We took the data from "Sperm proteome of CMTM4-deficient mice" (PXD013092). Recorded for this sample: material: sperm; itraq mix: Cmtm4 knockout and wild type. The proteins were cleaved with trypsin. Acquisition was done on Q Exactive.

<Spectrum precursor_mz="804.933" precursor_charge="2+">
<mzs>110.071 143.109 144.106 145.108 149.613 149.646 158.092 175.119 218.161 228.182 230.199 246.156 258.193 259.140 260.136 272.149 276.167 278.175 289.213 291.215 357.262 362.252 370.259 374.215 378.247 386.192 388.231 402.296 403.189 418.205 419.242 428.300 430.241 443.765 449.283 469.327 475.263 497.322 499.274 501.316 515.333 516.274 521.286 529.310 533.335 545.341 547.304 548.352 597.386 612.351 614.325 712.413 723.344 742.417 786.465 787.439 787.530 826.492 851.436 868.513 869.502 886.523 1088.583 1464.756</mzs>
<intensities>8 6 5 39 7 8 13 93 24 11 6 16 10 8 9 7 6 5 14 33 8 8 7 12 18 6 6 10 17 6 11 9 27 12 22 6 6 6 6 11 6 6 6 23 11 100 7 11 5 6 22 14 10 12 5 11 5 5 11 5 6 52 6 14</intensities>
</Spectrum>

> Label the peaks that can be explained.
y1 +R (175.119) | y3 +QD (418.205) | y5 +PV (614.325) | y6 +K(itraq4) (886.523) | y6^2+ (443.765) | y8 +SD (1088.583) | b1 +(itraq4)-T (246.156) | b2 +Q (374.215) | b3 +F (521.286) | b5 +SD (723.344) | y1-NH3 (158.092) | y6-H2O (868.513) | y6-NH3 (869.502) | a1 (218.161) | int(K(itraq4)PV) (469.327) | int(SDK(itraq4)) (475.263) | int(K(itraq4)PVQ) (597.386) | whole tag (145.108)

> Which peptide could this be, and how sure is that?
(itraq4)-TQFSDK(itraq4)PVQDR (confidence 99%)

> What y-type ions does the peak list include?
y1, y3, y5, y6 and y8.

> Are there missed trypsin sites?
No missed cleavages.